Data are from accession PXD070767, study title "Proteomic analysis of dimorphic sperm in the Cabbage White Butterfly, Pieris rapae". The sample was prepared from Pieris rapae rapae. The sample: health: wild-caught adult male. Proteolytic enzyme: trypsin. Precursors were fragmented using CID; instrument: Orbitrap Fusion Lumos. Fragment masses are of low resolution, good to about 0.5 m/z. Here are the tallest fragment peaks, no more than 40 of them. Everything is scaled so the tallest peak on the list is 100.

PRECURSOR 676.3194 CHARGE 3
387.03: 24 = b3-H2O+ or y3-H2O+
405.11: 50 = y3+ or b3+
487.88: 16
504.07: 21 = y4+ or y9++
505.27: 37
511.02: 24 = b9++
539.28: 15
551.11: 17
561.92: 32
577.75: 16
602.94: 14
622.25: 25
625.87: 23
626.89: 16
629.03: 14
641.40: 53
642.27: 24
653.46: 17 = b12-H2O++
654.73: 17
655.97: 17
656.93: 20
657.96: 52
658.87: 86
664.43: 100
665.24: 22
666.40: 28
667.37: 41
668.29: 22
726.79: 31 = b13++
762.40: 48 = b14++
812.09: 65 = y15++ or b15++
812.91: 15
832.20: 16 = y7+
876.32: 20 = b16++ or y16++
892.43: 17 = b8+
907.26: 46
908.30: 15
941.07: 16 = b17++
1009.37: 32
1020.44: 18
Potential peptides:
1. YIQATDLSESSQEAVEEK	90%
Modifications: none | Molecular formula: C85H135N21O36 | Calculated mass: 2025.9379 Da | Precursor mass error: -0.7 ppm | Cleavages seen: 6 of 17 | Observed mass: 2025.936 Da